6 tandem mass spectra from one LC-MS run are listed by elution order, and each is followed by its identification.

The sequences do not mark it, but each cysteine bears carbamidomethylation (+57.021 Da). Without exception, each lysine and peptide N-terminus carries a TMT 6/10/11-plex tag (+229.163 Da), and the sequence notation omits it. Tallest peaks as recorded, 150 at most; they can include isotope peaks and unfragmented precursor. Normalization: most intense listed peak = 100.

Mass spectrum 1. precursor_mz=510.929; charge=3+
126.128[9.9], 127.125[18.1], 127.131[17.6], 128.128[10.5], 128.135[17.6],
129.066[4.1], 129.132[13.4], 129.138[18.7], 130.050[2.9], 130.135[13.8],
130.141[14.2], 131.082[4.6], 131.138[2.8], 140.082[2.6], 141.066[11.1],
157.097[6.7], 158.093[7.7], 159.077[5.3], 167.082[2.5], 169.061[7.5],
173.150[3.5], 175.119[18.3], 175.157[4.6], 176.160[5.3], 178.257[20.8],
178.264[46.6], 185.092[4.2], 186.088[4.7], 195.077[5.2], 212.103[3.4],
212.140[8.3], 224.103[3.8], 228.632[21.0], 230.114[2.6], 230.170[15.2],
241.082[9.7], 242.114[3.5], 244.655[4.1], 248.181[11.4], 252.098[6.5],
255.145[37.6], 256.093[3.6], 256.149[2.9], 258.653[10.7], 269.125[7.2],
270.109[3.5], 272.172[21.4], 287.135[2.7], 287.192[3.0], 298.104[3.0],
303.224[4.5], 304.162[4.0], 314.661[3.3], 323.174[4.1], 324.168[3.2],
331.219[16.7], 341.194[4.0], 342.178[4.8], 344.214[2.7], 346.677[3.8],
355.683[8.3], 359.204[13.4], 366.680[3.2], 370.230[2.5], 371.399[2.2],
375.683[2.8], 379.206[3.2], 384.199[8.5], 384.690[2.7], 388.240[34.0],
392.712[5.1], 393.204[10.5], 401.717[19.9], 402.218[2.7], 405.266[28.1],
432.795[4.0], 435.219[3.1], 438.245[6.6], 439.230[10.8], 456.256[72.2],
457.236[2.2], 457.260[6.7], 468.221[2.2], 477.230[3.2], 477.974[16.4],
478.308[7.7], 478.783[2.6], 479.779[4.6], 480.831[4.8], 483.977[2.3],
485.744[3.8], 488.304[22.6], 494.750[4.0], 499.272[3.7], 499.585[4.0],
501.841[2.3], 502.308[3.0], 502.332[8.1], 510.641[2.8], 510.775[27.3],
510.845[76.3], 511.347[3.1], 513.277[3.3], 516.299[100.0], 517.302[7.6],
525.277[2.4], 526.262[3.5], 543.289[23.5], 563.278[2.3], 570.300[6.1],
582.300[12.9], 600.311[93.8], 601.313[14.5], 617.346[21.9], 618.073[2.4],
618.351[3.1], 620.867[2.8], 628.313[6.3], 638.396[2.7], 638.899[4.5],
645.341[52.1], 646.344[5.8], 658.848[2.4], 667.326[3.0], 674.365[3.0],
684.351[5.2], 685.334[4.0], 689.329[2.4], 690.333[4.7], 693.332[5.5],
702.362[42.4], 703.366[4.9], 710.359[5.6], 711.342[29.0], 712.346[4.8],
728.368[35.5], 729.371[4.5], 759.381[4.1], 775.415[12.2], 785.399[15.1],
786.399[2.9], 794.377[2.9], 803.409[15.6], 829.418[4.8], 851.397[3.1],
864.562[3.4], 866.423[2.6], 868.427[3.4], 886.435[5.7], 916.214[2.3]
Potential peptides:
  TGQEGTQGSPSPR, probability 0.99
Fragment assignments: 126.13 tag reporter | 127.13 tag reporter | 127.13 tag reporter | 128.13 tag reporter | 128.14 tag reporter | 129.13 tag reporter | 129.14 tag reporter | 130.14 tag reporter | 130.14 tag reporter | 131.08 int(GT-CO) | 131.14 tag reporter | 141.07 int(GT-H2O) | 157.10 int(SP-CO) | 158.09 y1-NH3 | 159.08 int(GT) | 167.08 int(SP-H2O) | 175.12 y1 | 185.09 int(SP) | 186.09 int(GQ) | 212.10 int(TQ-H2O) | 224.10 int(GSP-H2O) | 228.63 y4++ | 230.11 int(TQ) | 230.17 tag ion | 242.11 int(GSP) | 255.15 y2-NH3 | 256.15 y2-NH3 isotope | 269.13 int(GTQ-H2O) | 272.17 y2 | 287.14 int(GTQ) | 303.22 a1 | 331.22 b1 | 341.19 y3-H2O | 342.18 y3-NH3 | 355.68 y7-H2O++ | 359.20 y3 | 370.23 b2-H2O | 388.24 b2 | 438.25 y4-H2O | 439.23 y4-NH3 | 456.26 y4 | 457.26 y4 isotope | 488.30 a3 | 499.27 b3-NH3 | 516.30 b3 | 517.30 b3 isotope | 525.28 y5-H2O | 526.26 y5-NH3 | 543.29 y5 | 582.30 y6-H2O | 600.31 y6 | 601.31 y6 isotope | 617.35 a4 | 618.35 a4 isotope | 628.31 b4-NH3 | 645.34 b4 | 646.34 b4 isotope | 674.37 a5 | 684.35 b5-H2O | 685.33 b5-NH3 | 702.36 b5 | 703.37 b5 isotope | 710.36 y7-H2O | 711.34 y7-NH3 | 712.35 y7-NH3 isotope | 728.37 y7 | 729.37 y7 isotope | 775.42 a6 | 785.40 b6-H2O | 786.40 b6-H2O isotope | 803.41 b6 | 829.42 y8 | 868.43 y9-H2O | 886.44 y9

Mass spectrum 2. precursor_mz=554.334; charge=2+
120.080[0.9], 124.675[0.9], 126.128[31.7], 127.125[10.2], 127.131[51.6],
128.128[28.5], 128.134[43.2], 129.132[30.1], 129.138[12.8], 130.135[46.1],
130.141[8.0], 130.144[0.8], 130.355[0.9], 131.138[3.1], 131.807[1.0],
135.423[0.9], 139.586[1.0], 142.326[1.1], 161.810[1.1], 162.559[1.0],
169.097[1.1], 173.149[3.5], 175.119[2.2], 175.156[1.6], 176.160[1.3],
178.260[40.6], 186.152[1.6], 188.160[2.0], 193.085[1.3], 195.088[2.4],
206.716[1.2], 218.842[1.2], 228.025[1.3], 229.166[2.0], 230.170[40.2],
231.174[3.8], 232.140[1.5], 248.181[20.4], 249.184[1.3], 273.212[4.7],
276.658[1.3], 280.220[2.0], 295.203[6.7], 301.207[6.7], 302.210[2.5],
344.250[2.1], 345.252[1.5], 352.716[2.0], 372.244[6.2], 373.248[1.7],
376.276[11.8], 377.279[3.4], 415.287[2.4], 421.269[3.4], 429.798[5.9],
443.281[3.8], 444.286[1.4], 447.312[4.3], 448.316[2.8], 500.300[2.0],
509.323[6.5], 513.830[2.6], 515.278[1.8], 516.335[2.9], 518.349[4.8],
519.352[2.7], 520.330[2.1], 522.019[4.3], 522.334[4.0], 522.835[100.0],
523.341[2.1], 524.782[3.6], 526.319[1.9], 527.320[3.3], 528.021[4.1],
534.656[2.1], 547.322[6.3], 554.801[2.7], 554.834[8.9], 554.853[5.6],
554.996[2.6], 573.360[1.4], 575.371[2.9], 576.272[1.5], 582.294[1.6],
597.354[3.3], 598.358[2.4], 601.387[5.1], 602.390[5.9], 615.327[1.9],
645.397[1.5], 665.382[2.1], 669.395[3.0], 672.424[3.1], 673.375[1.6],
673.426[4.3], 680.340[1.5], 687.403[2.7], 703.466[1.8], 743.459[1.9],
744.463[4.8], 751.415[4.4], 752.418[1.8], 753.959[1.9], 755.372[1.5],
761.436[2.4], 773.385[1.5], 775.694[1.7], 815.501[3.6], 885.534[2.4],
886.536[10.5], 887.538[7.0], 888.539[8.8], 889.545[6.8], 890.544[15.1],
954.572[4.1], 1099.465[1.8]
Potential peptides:
  AAAM(+15.99)AAK, probability 0.90
Fragment assignments: 126.13 tag reporter | 127.13 tag reporter | 127.13 tag reporter | 128.13 tag reporter | 128.13 tag reporter | 129.13 tag reporter | 129.14 tag reporter | 130.14 tag reporter | 130.14 tag reporter | 130.14 tag reporter | 131.14 tag reporter | 230.17 tag ion | 231.17 tag ion isotope | 273.21 a1 | 301.21 b1 | 302.21 b1 isotope | 344.25 a2 | 372.24 b2 | 373.25 b2 isotope | 376.28 y1 | 377.28 y1 isotope | 415.29 a3 | 443.28 b3 | 444.29 b3 isotope | 447.31 y2 | 518.35 y3 | 519.35 y3 isotope | 522.33 parent-CH4SO++ | 526.32 b4-CH4SO | 597.35 b5-CH4SO | 598.36 b5-CH4SO isotope | 601.39 y4-CH4SO | 665.38 y4 | 672.42 y5-CH4SO | 743.46 y6-CH4SO

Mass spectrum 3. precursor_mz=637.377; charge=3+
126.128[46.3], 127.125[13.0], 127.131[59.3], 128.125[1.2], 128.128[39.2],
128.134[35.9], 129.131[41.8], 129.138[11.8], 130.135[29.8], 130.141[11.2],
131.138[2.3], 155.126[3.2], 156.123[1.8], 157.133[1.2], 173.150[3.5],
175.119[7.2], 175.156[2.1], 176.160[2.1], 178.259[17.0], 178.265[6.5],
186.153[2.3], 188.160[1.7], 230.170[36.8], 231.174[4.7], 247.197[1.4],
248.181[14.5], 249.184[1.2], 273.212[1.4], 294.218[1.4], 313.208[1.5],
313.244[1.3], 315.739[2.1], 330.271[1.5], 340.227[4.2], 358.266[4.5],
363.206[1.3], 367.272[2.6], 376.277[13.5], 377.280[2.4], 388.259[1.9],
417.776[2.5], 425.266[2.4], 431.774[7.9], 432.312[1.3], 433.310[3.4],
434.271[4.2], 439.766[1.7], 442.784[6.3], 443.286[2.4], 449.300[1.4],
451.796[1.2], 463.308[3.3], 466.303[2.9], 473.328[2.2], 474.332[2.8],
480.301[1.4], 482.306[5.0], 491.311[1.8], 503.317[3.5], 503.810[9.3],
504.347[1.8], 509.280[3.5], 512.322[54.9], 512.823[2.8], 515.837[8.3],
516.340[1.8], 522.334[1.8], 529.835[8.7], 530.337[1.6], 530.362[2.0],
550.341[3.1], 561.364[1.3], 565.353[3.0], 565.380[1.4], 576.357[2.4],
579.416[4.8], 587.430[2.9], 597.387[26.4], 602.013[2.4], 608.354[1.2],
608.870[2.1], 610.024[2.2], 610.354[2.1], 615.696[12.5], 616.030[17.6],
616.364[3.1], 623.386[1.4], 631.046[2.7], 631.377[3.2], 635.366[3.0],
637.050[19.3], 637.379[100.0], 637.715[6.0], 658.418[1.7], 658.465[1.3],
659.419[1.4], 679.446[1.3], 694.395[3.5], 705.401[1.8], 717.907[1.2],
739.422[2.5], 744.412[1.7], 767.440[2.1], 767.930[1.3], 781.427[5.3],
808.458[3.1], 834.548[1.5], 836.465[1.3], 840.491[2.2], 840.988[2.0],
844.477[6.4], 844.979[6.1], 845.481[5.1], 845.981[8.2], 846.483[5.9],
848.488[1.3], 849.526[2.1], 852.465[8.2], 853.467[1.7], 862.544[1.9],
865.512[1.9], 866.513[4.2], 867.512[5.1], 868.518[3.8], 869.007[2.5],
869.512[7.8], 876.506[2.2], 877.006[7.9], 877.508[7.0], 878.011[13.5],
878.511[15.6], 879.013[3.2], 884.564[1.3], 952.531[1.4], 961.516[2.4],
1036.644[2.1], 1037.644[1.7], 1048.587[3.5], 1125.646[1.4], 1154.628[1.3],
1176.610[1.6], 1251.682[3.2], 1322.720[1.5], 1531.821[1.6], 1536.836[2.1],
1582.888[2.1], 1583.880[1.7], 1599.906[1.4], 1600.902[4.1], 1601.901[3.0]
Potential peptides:
  SKTSPVASGSSSK, probability 0.85
Fragment assignments: 126.13 tag reporter | 127.13 tag reporter | 127.13 tag reporter | 128.13 tag reporter | 128.13 tag reporter | 128.13 tag reporter | 129.13 tag reporter | 129.14 tag reporter | 130.14 tag reporter | 130.14 tag reporter | 131.14 tag reporter | 230.17 tag ion | 231.17 tag ion isotope | 358.27 y1-H2O | 376.28 y1 | 377.28 y1 isotope | 388.26 b3++ | 431.77 b4++ | 463.31 y2 | 480.30 b5++ | 529.84 b6++ | 530.34 b6++ isotope | 550.34 y3 | 565.35 b7++ | 608.87 b8++ | 637.38 parent+++ | 637.72 parent+++ isotope | 694.40 y5 | 767.93 b12++ | 781.43 y6 | 834.55 a4 | 852.47 y7 | 853.47 y7 isotope | 862.54 b4 | 1048.59 y9

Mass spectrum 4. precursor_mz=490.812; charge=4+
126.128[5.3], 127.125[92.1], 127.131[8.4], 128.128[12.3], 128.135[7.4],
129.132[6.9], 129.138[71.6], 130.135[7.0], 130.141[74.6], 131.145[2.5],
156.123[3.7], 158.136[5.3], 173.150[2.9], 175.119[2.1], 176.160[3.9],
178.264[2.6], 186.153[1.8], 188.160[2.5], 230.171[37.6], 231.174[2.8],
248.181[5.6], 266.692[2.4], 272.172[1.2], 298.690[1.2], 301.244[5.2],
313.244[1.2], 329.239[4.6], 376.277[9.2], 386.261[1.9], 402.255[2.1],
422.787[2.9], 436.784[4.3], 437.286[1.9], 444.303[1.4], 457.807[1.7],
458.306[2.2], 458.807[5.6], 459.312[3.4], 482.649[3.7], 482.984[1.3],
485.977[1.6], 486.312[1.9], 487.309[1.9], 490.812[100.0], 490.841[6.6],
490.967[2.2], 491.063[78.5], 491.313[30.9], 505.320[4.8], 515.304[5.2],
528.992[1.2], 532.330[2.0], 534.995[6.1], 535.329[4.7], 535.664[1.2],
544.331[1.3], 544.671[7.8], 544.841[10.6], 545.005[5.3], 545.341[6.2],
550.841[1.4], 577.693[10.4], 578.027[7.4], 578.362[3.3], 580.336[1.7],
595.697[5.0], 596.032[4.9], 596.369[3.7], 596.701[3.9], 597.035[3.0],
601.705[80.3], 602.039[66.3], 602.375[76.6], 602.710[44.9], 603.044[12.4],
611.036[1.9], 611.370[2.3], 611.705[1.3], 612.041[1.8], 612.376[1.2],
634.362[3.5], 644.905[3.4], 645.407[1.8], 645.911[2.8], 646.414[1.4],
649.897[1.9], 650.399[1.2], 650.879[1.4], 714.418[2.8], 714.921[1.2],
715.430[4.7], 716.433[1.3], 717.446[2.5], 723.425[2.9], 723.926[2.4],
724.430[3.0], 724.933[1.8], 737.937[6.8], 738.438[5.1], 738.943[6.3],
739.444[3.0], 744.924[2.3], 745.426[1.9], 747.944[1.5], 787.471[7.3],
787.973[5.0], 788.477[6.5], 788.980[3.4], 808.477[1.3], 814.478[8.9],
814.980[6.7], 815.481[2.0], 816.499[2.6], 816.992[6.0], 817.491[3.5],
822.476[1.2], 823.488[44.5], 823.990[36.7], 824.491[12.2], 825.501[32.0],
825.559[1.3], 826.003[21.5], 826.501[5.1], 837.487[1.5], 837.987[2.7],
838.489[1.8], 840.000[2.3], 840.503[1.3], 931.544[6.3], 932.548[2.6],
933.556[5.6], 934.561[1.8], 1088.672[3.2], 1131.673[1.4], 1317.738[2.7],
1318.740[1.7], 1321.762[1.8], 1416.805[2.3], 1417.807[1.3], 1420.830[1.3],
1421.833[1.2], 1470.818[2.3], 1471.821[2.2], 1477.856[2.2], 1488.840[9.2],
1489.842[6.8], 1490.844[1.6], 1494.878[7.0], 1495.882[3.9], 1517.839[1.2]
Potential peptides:
  VGEKPKEEK, probability 0.99
Fragment assignments: 126.13 tag reporter | 127.13 tag reporter | 127.13 tag reporter | 128.13 tag reporter | 128.14 tag reporter | 129.13 tag reporter | 129.14 tag reporter | 130.14 tag reporter | 130.14 tag reporter | 131.15 tag reporter | 230.17 tag ion | 231.17 tag ion isotope | 301.24 a1 | 329.24 b1 | 376.28 y1 | 386.26 b2 | 436.78 b4++ | 437.29 b4++ isotope | 482.65 y6+++ | 482.98 y6+++ isotope | 485.98 b7+++ | 486.31 parent-H2O++++ | 487.31 y2-H2O | 490.81 parent++++ | 491.06 parent++++ isotope | 491.31 parent++++ 2nd isotope | 505.32 y2 | 515.30 b3 | 528.99 b8+++ | 544.67 y8+++ | 544.84 y5++ | 545.01 y8+++ isotope | 545.34 y8+++ 2nd isotope | 634.36 y3 | 816.50 y8++ | 1088.67 y5

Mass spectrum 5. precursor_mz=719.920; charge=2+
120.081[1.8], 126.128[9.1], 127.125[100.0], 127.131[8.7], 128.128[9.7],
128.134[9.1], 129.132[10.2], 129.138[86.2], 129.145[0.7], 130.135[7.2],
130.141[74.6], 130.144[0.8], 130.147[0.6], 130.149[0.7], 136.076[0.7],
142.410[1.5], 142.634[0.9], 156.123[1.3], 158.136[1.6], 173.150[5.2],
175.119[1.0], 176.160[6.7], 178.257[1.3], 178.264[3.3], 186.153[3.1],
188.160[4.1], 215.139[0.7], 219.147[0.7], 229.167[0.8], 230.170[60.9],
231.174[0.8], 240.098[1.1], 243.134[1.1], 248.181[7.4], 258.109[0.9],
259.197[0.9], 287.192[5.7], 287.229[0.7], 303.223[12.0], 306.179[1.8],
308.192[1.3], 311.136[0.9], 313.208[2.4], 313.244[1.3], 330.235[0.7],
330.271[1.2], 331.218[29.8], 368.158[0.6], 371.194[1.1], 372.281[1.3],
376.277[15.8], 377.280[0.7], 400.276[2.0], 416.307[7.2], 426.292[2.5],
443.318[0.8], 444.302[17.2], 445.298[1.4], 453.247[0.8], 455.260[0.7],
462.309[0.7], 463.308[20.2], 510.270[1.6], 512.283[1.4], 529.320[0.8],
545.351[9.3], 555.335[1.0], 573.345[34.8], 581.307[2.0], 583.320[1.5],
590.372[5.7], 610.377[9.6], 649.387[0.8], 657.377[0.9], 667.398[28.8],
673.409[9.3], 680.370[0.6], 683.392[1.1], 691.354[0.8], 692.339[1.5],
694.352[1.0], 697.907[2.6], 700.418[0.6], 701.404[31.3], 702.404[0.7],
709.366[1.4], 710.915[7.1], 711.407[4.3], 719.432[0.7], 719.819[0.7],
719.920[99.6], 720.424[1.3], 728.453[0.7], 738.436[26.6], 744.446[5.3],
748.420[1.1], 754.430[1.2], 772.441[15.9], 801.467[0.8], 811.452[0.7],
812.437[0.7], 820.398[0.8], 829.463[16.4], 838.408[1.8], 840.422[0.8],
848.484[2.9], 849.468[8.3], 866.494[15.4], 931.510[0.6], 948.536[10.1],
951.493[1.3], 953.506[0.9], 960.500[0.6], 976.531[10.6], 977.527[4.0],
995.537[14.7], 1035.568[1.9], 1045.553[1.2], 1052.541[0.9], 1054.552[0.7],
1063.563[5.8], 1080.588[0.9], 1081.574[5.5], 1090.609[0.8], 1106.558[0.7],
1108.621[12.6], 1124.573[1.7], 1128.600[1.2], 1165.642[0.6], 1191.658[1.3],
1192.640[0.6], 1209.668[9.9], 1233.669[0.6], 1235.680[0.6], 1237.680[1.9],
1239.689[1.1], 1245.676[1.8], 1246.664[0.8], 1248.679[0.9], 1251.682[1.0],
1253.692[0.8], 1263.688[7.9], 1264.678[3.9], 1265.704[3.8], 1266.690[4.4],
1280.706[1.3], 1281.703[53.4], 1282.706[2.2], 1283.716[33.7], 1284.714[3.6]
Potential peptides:
  TLEQAGFSK, probability 0.99
Fragment assignments: 120.08 immonium F | 126.13 tag reporter | 127.13 tag reporter | 127.13 tag reporter | 128.13 tag reporter | 128.13 tag reporter | 129.13 tag reporter | 129.14 tag reporter | 129.15 tag reporter | 130.14 tag reporter | 130.14 tag reporter | 130.14 tag reporter | 130.15 tag reporter | 130.15 tag reporter | 215.14 int(LE-CO) | 230.17 tag ion | 231.17 tag ion isotope | 240.10 int(EQ-H2O) | 243.13 int(LE) | 258.11 int(EQ) | 303.22 a1 | 331.22 b1 | 371.19 int(LEQ) | 376.28 y1 | 377.28 y1 isotope | 416.31 a2 | 426.29 b2-H2O | 444.30 b2 | 445.30 y2-H2O | 463.31 y2 | 545.35 a3 | 555.34 b3-H2O | 573.35 b3 | 610.38 y3 | 649.39 y4-H2O | 667.40 y4 | 673.41 a4 | 683.39 b4-H2O | 701.40 b4 | 702.40 b4 isotope | 710.92 parent-H2O++ | 711.41 parent-NH3++ | 719.92 parent++ | 720.42 parent++ isotope | 738.44 y5 | 744.45 a5 | 754.43 b5-H2O | 772.44 b5 | 801.47 a6 | 811.45 b6-H2O | 812.44 b6-NH3 | 829.46 b6 | 848.48 y6-H2O | 849.47 y6-NH3 | 866.49 y6 | 948.54 a7 | 976.53 b7 | 977.53 b7 isotope | 995.54 y7 | 1035.57 a8 | 1045.55 b8-H2O | 1063.56 b8 | 1090.61 y8-H2O | 1108.62 y8

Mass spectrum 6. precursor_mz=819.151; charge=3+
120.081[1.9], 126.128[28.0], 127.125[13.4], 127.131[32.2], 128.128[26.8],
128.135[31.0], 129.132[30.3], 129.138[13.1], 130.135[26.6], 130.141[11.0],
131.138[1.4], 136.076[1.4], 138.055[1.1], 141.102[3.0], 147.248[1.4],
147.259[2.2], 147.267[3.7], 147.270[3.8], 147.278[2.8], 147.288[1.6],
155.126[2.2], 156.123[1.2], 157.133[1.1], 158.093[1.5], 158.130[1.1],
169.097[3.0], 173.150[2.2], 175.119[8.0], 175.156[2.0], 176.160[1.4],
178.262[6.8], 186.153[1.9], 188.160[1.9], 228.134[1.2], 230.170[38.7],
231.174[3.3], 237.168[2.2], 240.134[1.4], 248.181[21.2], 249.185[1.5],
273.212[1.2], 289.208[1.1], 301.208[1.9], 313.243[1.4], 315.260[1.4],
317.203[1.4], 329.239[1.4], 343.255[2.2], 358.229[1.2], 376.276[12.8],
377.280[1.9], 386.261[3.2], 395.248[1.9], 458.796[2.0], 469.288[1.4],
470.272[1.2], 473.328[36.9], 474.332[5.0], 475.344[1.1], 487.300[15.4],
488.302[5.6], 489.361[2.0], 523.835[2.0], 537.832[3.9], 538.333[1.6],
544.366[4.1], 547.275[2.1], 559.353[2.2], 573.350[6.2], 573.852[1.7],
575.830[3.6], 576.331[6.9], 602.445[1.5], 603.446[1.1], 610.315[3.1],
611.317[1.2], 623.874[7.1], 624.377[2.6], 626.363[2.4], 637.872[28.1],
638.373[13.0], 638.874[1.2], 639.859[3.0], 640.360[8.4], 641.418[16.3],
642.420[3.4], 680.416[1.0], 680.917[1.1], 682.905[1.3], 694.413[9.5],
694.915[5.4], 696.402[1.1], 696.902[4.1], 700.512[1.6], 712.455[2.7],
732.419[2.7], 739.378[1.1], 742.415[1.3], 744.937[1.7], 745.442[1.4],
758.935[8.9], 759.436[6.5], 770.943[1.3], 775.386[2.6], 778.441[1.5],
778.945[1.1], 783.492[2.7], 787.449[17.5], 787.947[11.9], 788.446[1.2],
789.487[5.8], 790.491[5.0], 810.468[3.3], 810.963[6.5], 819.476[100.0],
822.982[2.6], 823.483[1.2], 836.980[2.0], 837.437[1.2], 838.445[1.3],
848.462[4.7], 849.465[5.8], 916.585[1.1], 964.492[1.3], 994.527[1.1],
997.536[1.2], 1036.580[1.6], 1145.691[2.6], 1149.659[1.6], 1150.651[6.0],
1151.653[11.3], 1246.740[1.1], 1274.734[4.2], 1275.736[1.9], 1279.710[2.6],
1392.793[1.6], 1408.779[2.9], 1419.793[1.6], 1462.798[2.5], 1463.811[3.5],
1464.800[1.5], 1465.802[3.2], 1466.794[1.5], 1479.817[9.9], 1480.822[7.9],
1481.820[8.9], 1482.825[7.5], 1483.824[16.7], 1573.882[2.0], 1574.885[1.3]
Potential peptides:
  LKSEGTAELEGVAAPAPK, probability 0.99
Fragment assignments: 126.13 tag reporter | 127.13 tag reporter | 127.13 tag reporter | 128.13 tag reporter | 128.14 tag reporter | 129.13 tag reporter | 129.14 tag reporter | 130.14 tag reporter | 130.14 tag reporter | 131.14 tag reporter | 228.13 int(GVA) | 230.17 tag ion | 231.17 tag ion isotope | 237.17 y2++ | 240.13 int(AAP) | 315.26 a1 | 343.26 b1 | 376.28 y1 | 377.28 y1 isotope | 458.80 b4++ | 473.33 y2 | 474.33 y2 isotope | 537.83 b6++ | 538.33 b6++ isotope | 544.37 y3 | 573.35 b7++ | 573.85 b7++ isotope | 637.87 b8++ | 638.37 b8++ isotope | 638.87 b8++ 2nd isotope | 641.42 y4 | 642.42 y4 isotope | 694.41 b9++ | 694.92 b9++ isotope | 700.51 b2 | 712.46 y5 | 758.94 b10++ | 759.44 b10++ isotope | 778.44 b11-H2O++ | 778.95 b11-H2O++ isotope | 783.49 y6 | 787.45 b11++ | 787.95 b11++ isotope | 788.45 b11++ 2nd isotope | 836.98 b12++ | 916.59 b4 | 1145.69 b7 | 1246.74 a8 | 1274.73 b8 | 1275.74 b8 isotope | 1465.80 y13-NH3 | 1466.79 y13-NH3 isotope | 1573.88 b11 | 1574.89 b11 isotope
Another precursor seems to contribute: SKDVFDQLAR/2 at m/z 818.98, with 175.12 y1 | 487.30 y4 | 789.49 b3 | 848.46 y7 | 1150.65 b6

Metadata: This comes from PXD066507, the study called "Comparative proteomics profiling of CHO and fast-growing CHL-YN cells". Sampled organism(s): Cricetulus griseus. Recorded for this sample: tmt channels: CHO-K1-IgG cells, CHL-YN-IgG cells, lung tissue (triplicates); fraction: 12. For digestion, trypsin was used. Instrument: Orbitrap Fusion Lumos; fragmentation: HCD.